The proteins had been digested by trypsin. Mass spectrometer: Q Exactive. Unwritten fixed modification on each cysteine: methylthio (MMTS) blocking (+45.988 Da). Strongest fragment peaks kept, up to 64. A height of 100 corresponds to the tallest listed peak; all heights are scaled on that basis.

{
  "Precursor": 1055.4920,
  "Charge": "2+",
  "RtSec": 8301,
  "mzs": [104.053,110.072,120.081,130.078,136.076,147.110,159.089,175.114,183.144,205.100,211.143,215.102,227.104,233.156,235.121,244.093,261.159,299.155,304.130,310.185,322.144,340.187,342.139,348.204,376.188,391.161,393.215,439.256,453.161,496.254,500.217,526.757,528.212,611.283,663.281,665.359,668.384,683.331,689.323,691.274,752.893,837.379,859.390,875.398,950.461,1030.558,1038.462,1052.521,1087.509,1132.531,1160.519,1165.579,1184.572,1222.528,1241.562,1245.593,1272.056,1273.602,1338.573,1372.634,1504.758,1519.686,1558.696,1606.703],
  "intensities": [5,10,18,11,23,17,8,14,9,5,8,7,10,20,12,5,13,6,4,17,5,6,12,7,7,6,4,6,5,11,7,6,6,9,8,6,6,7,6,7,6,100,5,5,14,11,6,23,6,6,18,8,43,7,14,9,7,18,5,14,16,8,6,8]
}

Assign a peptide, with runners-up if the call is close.
LFDQSFGMPHIPEDWYK 0.99

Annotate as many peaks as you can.
M immonium = 104.053, H immonium = 110.072, F immonium = 120.081, Y immonium = 136.076, y1+ = 147.110, W immonium = 159.089, internal IP = 211.143, internal PE = 227.104, internal DQ = 244.093, b2+ = 261.159, internal IPE = 340.187, internal PHI = 348.204, b3+ = 376.188, internal FDQ = 391.161, y3+ = 496.254, y4+ = 611.283, internal PHIPED = 689.323, internal PEDWY = 691.274, y6+ = 837.379, y14-NH3++ = 859.390, y7+ = 950.461, y8+ = 1087.509, a10+ = 1132.531, b10+ = 1160.519, y9+ = 1184.572, b11+ = 1273.602, y11+ = 1372.634